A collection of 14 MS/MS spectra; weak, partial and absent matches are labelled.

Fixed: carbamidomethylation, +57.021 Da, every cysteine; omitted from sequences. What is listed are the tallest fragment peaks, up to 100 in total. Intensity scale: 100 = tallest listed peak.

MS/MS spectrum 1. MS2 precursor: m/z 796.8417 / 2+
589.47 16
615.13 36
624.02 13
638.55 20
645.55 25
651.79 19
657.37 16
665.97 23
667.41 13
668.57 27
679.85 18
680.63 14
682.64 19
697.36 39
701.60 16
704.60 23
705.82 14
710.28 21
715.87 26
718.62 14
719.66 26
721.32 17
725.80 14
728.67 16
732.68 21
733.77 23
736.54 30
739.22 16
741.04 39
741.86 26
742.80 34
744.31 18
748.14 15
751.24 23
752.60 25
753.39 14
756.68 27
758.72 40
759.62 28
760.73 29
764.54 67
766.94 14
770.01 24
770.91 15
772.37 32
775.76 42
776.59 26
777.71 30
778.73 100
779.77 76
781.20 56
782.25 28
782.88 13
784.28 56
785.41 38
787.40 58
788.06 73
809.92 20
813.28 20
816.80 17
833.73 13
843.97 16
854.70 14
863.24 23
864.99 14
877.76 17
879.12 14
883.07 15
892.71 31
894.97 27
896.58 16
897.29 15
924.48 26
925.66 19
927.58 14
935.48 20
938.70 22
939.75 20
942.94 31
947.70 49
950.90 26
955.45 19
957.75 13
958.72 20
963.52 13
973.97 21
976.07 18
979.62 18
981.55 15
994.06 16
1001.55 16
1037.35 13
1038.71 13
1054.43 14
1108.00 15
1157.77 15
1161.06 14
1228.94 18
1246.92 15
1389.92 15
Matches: {"SGQYNFDEM(+15.99)VAMGK": "50%", "SGQYNFDEMVAM(+15.99)GK": "40%"}
The peaks do not settle the modification site.
Source protein: Porphobilinogen deaminase, chloroplastic (SELMODRAFT_447969, D8T3U1) | Observed mass: 1591.669 Da
Annotated peaks (best match):
- 781.20: y7
- 896.58: y8
- 697.36: b6
- 788.06: precursor-18^2
- 782.25: y7 iso1

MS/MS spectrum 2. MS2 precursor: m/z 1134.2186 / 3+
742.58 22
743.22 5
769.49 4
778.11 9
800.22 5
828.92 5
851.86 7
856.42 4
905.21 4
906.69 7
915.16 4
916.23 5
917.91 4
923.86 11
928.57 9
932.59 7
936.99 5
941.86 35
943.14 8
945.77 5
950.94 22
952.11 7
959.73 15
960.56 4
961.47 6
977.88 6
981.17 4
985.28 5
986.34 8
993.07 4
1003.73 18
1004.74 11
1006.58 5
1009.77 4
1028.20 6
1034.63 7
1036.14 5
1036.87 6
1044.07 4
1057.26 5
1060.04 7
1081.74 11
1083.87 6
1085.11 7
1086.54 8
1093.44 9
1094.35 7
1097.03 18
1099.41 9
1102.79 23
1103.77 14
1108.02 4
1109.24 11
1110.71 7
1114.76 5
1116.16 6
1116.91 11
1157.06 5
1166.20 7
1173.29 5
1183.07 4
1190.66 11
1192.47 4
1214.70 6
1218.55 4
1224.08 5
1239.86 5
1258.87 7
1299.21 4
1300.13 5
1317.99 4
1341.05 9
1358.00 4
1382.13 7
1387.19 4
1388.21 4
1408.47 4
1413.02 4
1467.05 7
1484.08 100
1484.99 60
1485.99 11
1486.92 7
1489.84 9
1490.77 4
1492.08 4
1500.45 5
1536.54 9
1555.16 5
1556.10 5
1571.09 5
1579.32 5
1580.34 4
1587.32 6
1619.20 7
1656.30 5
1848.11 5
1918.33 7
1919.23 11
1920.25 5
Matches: {"TKPYGPFGTSTSGTSFETAPGNIVSFFGYASPK": "90%"}
PTMs: none | Calculated monoisotopic mass: 3399.6299 Da | Precursor mass error: +1.2 ppm | Intensity explained: 34% | Source protein: Jacalin-type lectin domain-containing protein (SELMODRAFT_411518, D8RI71) | Observed mass: 3399.634 Da
Annotated peaks:
- 769.49: y7
- 1003.73: y9
- 1102.79: y10
- 1484.08: y14
- 742.58: y14^2
- 778.11: y15^2
- 923.86: b18^2
- 959.73: b19^2
- 1500.45: b29^2
- 1190.66: b24-18^2
- 1004.74: y9 iso1
- 1103.77: y10 iso1
- 1484.99: y14 iso1

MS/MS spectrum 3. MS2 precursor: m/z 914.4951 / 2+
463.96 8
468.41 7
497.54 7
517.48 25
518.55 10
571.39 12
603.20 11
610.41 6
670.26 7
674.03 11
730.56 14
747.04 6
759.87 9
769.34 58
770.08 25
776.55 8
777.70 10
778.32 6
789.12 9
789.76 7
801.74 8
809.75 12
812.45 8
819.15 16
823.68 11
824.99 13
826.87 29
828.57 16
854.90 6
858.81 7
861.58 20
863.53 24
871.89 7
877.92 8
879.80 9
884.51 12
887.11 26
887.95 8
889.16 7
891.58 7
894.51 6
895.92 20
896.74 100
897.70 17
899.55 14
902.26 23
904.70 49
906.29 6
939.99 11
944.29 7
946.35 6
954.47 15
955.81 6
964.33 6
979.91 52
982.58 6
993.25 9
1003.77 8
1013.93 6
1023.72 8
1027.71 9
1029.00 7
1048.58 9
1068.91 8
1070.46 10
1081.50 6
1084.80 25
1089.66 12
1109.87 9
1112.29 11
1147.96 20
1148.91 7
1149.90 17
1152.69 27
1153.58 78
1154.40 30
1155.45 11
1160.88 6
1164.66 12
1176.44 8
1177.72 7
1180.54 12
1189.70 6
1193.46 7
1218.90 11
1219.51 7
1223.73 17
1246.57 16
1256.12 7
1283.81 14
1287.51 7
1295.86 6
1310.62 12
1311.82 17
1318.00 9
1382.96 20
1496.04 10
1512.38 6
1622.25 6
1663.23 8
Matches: {"(+42.01)-ALAGIAAAGAM(+15.99)AAGGVALWK": "90%"}
PTMs: acetylation on the N-terminus and oxidation on M11 | Calculated monoisotopic mass: 1826.9713 Da | Precursor mass error: +2.4 ppm | Intensity explained: 12% | Source protein: Late embryogenesis abundant protein LEA-2 subgroup domain-containing protein (SELMODRAFT_439563, D8R5Z5) | Observed mass: 1826.976 Da
Annotated peaks:
- 517.48: y4
- 730.56: y7
- 1147.96: y12
- 1218.90: y13
- 468.41: b5
- 610.41: b7
- 809.75: b10
- 1027.71: b12
- 1311.82: b16
- 1382.96: b17
- 1496.04: b18
- 801.74: y8 or y18^2
- 518.55: y4 iso1
- 1148.91: y12 iso1

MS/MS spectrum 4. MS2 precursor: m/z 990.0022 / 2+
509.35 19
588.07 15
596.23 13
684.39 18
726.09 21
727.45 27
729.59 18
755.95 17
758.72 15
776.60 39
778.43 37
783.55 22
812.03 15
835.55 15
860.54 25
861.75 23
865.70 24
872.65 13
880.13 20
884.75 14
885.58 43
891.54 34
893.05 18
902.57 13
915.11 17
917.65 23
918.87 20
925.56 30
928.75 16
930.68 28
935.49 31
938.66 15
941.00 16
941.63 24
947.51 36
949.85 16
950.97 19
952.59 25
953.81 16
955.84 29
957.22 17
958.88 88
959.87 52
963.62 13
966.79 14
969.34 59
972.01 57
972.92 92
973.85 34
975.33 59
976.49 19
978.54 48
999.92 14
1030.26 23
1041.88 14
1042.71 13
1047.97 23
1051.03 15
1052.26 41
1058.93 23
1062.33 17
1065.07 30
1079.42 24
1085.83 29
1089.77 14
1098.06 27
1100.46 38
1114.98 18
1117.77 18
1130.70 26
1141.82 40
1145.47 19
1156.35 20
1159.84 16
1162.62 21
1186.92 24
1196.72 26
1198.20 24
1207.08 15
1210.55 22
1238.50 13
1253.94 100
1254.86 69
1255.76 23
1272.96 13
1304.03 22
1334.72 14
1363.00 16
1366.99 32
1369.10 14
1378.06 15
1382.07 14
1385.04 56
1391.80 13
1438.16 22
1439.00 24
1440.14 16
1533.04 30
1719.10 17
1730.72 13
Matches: {"LGEIEALGGM(+15.99)GNLLFWDK": "90%"}
PTMs: oxidation on M10 | Calculated monoisotopic mass: 1977.9870 Da | Precursor mass error: +1.4 ppm | Intensity explained: 15% | Observed mass: 1977.990 Da
Annotated peaks:
- 935.49: y7
- 1196.72: y10
- 1253.94: y11
- 1366.99: y12
- 1438.16: y13
- 783.55: b8
- 1385.04: b14
- 1254.86: y11 iso1
- 1439.00: y13 iso1

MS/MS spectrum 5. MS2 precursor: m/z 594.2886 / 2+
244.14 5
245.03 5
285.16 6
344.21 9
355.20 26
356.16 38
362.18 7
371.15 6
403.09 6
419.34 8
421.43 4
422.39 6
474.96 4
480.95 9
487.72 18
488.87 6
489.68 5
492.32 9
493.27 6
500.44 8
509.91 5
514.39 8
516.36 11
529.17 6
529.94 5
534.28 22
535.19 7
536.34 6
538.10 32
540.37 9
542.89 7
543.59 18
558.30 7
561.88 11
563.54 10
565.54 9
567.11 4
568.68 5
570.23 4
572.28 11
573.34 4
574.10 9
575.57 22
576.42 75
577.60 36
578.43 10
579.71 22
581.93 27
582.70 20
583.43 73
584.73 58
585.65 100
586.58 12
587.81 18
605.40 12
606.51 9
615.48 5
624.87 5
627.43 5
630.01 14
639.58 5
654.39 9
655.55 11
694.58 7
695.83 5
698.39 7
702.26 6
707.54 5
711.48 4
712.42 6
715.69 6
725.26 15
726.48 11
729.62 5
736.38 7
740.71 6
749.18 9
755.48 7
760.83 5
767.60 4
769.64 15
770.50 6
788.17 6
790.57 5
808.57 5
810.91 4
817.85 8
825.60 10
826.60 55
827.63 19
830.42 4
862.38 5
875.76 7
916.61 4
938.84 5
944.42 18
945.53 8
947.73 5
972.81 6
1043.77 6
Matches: {"(+42.01)-ATFGDAPAGNPK": "99%"}
PTMs: acetylation on the N-terminus | Calculated monoisotopic mass: 1186.5619 Da | Precursor mass error: +0.7 ppm | Intensity explained: 34% | Source protein: Cytochrome c domain-containing protein (SELMODRAFT_171122, D8RFW8) | Observed mass: 1186.563 Da
Annotated peaks:
- 244.14: y2
- 583.43: y6
- 654.39: y7
- 769.64: y8
- 826.60: y9
- 538.10: y11^2
- 362.18: b3
- 419.34: b4
- 534.28: b5
- 605.40: b6
- 830.42: b9
- 944.42: b10
- 808.57: y9-18
- 344.21: b3-18
- 516.36: b5-18
- 755.48: b8-18
- 585.65: precursor-18^2
- 535.19: b5 iso1
- 770.50: y8 iso1
- 827.63: y9 iso1
- 945.53: b10 iso1

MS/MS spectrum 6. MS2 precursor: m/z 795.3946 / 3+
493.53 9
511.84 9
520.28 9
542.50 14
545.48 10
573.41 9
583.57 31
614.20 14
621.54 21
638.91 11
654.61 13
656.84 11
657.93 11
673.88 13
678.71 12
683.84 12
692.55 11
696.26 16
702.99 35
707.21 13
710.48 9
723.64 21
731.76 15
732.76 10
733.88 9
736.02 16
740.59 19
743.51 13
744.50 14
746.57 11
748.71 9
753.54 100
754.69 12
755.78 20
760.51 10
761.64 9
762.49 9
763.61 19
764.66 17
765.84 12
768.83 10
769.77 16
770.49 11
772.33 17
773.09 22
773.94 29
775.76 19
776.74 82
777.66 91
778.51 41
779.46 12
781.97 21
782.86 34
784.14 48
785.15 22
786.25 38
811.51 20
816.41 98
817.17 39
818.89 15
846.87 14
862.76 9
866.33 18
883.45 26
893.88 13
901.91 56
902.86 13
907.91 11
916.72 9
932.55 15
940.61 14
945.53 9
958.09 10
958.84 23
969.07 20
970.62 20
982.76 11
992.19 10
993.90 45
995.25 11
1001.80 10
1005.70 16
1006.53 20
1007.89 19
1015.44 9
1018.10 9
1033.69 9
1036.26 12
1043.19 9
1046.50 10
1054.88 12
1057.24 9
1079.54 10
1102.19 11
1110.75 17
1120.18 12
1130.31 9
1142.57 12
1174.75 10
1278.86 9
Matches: {"GDLLAIAVFEGGM(+15.99)SDEAFGILDK": "99%"}
PTMs: oxidation on M13 | Calculated monoisotopic mass: 2383.1617 Da | Precursor mass error: +0.1 ppm | Intensity explained: 24% | Observed mass: 2383.162 Da
Annotated peaks:
- 545.48: y5
- 692.55: y6
- 763.61: y7
- 621.54: y11^2
- 816.41: y15^2
- 901.91: y17^2
- 958.09: y18^2
- 993.90: y19^2
- 583.57: b6
- 753.54: b8
- 811.51: b16^2
- 846.87: b17^2
- 1005.70: b20^2
- 754.69: b8 iso1

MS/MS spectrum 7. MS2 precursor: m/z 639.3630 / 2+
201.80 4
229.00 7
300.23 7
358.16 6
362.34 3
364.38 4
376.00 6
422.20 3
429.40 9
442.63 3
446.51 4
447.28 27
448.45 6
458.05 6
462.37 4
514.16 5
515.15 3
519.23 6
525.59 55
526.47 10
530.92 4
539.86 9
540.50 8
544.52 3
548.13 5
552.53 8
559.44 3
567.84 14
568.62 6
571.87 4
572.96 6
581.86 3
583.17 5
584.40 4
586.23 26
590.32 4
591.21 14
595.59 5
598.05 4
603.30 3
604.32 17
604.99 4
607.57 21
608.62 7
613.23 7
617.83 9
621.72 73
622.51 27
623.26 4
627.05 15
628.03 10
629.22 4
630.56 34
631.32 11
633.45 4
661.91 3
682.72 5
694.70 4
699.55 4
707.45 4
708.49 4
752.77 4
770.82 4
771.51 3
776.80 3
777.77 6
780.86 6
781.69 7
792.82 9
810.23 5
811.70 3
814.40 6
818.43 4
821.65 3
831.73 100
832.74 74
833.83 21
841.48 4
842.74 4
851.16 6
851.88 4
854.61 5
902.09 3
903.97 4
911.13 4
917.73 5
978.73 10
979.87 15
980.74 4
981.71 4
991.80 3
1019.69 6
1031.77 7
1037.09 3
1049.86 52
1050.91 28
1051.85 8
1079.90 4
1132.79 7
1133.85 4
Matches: {"VEAM(+15.99)PTFLLIK": "90%"}
PTMs: oxidation on M4 | Calculated monoisotopic mass: 1276.7101 Da | Precursor mass error: +1.1 ppm | Intensity explained: 32% | Observed mass: 1276.711 Da
Annotated peaks:
- 831.73: y7
- 978.73: y8
- 1049.86: y9
- 525.59: y9^2
- 300.23: b3
- 447.28: b4
- 544.52: b5
- 1031.77: y9-18
- 429.40: b4-18
- 630.56: precursor-18^2
- 448.45: b4 iso1
- 1050.91: y9 iso1

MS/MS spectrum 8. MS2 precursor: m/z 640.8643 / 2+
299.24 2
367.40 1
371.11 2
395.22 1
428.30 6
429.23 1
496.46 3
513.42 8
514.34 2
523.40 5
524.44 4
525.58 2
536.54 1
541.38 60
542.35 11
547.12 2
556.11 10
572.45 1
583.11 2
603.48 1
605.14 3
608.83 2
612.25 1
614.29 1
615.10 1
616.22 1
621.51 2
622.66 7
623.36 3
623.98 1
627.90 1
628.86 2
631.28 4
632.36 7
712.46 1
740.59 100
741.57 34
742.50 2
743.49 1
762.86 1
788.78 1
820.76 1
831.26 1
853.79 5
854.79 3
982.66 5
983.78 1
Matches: {"GIQEIPPNATLK": "90%"}
PTMs: none | Calculated monoisotopic mass: 1279.7136 Da | Precursor mass error: +0.3 ppm | Intensity explained: 76% | Source protein: peptidylprolyl isomerase (SELMODRAFT_75290, D8QQC8) | Observed mass: 1279.714 Da
Annotated peaks:
- 740.59: y7
- 982.66: y9
- 556.11: y10^2
- 428.30: b4
- 541.38: b5
- 523.40: b5-18
- 513.42: a5
- 429.23: b4 iso1
- 542.35: b5 iso1
- 741.57: y7 iso1
- 983.78: y9 iso1

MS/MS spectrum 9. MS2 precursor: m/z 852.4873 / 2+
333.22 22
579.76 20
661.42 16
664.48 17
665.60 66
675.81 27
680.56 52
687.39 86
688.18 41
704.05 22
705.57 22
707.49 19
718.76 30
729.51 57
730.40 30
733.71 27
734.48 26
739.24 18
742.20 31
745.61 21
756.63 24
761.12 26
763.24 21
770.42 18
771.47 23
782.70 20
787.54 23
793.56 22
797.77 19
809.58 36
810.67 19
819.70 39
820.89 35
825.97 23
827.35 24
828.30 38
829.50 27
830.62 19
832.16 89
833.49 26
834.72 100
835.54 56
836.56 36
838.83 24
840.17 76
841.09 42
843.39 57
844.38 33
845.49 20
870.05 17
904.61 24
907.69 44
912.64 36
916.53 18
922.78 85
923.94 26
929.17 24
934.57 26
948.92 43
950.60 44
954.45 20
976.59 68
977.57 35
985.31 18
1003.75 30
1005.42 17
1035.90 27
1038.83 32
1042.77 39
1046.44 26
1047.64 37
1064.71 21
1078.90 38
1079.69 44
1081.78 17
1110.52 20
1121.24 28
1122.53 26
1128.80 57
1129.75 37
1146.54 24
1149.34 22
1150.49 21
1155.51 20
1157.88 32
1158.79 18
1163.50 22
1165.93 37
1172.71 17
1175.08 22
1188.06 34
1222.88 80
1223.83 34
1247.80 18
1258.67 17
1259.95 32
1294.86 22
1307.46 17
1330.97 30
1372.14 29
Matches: {"AILLAGSGVELYAIASR": "99%"}
PTMs: none | Calculated monoisotopic mass: 1702.9618 Da | Precursor mass error: -1.0 ppm | Intensity explained: 15% | Source protein: Gfo/Idh/MocA-like oxidoreductase N-terminal domain-containing protein (SELMODRAFT_438735, D8QZ25) | Observed mass: 1702.960 Da
Annotated peaks:
- 680.56: y6
- 793.56: y7
- 922.78: y8
- 1078.90: y10
- 1165.93: y11
- 1222.88: y12
- 782.70: b9
- 1372.14: b14
- 665.60: b8-18
- 923.94: y8 iso1
- 1223.83: y12 iso1

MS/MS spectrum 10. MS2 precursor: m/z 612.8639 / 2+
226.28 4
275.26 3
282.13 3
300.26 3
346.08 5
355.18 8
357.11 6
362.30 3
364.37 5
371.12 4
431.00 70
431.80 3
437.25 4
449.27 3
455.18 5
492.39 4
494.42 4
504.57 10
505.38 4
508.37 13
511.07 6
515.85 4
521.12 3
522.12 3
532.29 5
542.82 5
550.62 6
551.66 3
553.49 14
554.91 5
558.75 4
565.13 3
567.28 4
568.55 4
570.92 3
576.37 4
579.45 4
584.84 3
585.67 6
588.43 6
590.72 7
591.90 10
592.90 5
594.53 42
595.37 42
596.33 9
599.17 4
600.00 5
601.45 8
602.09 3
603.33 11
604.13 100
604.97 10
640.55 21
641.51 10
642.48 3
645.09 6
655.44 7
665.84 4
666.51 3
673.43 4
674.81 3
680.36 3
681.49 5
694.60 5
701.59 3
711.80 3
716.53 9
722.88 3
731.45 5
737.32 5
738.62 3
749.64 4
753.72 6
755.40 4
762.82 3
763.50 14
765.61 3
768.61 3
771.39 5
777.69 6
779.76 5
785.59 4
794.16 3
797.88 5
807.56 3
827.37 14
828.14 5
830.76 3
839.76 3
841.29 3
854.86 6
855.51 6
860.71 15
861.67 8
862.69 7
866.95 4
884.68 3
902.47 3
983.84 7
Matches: {"QLETLSPPLVK": "95%"}
PTMs: none | Calculated monoisotopic mass: 1223.7125 Da | Precursor mass error: +0.6 ppm | Intensity explained: 20% | Observed mass: 1223.713 Da
Annotated peaks:
- 553.49: y5
- 640.55: y6
- 753.72: y7
- 983.84: y9
- 604.13: precursor-18^2
- 641.51: y6 iso1

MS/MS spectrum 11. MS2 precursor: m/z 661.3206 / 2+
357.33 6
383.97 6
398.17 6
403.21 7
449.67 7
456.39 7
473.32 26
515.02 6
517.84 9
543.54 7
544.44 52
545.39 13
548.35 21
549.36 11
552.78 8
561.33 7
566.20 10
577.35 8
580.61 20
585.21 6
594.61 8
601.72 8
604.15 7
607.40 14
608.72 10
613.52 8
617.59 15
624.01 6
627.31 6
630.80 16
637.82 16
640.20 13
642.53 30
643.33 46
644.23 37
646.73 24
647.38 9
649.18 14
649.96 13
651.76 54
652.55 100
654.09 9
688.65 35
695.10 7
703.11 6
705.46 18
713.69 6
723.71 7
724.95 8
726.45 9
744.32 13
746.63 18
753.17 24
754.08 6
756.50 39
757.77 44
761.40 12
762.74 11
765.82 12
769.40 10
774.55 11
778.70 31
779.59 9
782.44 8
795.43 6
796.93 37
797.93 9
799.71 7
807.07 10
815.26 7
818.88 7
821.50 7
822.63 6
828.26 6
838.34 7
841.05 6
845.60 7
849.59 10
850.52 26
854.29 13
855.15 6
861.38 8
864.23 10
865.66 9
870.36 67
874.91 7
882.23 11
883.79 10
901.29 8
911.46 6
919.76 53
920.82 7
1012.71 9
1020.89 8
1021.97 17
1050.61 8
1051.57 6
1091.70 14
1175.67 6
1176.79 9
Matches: {"DDATYVLAYYK": "99%"}
PTMs: none | Calculated monoisotopic mass: 1320.6238 Da | Precursor mass error: +2.2 ppm | Intensity explained: 29% | Source protein: TCTP domain-containing protein (SELMODRAFT_161252, D8SHD6) | Observed mass: 1320.627 Da
Annotated peaks:
- 473.32: y3
- 544.44: y4
- 756.50: y6
- 919.76: y7
- 1091.70: y9
- 403.21: b4
- 566.20: b5
- 778.70: b7
- 849.59: b8
- 1012.71: b9
- 1175.67: b10
- 456.39: y3-17
- 548.35: b5-18
- 647.38: b6-18
- 821.50: a8
- 652.55: precursor-18^2
- 545.39: y4 iso1
- 779.59: b7 iso1
- 920.82: y7 iso1

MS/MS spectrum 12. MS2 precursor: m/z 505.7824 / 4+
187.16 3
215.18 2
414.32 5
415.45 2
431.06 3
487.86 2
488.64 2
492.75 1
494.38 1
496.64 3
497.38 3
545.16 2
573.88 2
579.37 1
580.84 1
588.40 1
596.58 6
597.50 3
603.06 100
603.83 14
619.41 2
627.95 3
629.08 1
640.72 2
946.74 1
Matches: {"TISSGGDKVTVDLKPFSIR": "90%"}
PTMs: none | Calculated monoisotopic mass: 2019.1001 Da | Precursor mass error: +0.2 ppm | Intensity explained: 68% | Observed mass: 2019.100 Da
Annotated peaks:
- 431.06: y7^2
- 603.06: y17^3
- 215.18: b2
- 414.32: b9-18^2
- 187.16: a2

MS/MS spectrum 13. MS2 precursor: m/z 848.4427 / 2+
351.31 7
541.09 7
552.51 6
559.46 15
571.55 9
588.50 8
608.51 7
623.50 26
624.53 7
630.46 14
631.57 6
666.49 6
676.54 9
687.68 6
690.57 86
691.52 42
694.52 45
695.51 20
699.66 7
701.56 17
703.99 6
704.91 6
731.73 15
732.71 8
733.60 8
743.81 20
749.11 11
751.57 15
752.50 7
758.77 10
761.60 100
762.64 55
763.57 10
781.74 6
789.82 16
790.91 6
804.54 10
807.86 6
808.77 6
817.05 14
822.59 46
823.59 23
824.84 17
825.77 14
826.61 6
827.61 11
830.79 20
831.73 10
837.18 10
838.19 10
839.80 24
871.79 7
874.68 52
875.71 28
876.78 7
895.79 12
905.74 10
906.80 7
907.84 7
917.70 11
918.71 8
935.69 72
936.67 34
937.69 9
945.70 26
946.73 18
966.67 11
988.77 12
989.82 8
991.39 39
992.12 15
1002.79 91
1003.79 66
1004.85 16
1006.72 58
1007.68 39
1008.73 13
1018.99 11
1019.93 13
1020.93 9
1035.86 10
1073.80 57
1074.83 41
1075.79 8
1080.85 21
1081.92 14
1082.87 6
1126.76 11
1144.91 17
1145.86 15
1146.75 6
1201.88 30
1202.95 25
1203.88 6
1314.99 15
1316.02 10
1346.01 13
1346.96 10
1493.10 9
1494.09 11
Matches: {"YAM(+15.99)LGAAGAIAPEIFGK": "99%"}
PTMs: oxidation on M3 | Calculated monoisotopic mass: 1694.8702 Da | Precursor mass error: +0.4 ppm | Intensity explained: 67% | Observed mass: 1694.871 Da
Annotated peaks:
- 351.31: y3
- 690.57: y6
- 761.60: y7
- 874.68: y8
- 945.70: y9
- 1002.79: y10
- 1073.80: y11
- 1144.91: y12
- 1201.88: y13
- 1314.99: y14
- 731.73: y15^2
- 552.51: b5
- 623.50: b6
- 694.52: b7
- 751.57: b8
- 822.59: b9
- 935.69: b10
- 1006.72: b11
- 1346.01: b14
- 676.54: b7-18
- 804.54: b9-18
- 917.70: b10-18
- 988.77: b11-18
- 666.49: a7
- 839.80: precursor-18^2
- 624.53: b6 iso1
- 691.52: y6 iso1
- 695.51: b7 iso1
- 752.50: b8 iso1
- 762.64: y7 iso1
- 823.59: b9 iso1
- 875.71: y8 iso1
- 936.67: b10 iso1
- 946.73: y9 iso1
- 989.82: b11-18 iso1
- 1003.79: y10 iso1
- 1007.68: b11 iso1
- 1074.83: y11 iso1
- 1145.86: y12 iso1
- 1202.95: y13 iso1
- 1316.02: y14 iso1
- 1346.96: b14 iso1

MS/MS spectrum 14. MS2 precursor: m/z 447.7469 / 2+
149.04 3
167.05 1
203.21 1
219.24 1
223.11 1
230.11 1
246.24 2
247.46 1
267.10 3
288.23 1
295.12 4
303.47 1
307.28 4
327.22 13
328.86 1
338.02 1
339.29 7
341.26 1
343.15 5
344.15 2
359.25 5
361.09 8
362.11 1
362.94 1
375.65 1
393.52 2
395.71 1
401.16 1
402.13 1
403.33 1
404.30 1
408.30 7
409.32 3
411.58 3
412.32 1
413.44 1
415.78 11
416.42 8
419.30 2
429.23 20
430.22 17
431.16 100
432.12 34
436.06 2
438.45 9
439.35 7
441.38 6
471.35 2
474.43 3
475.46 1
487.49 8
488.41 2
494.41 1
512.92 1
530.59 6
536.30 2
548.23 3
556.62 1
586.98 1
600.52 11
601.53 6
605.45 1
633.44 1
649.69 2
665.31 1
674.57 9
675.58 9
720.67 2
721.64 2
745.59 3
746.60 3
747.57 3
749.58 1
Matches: {"M(+15.99)FIQLAR": "75%", "M(+15.99)FIQIAR": "15%"}
These differ only by I and L, which have the same mass.
Observed mass: 893.479 Da
Annotated peaks (best match):
- 246.24: y2
- 359.25: y3
- 487.49: y4
- 600.52: y5
- 295.12: b2
- 408.30: b3
- 267.10: a2
- 409.32: b3 iso1
- 488.41: y4 iso1
- 601.53: y5 iso1

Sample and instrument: Sample origin: Selaginella moellendorffii. Peptides were produced with trypsin as the protease. Instrument used: Orbitrap Fusion Lumos. Expect fragment mass errors of up to 0.5 m/z.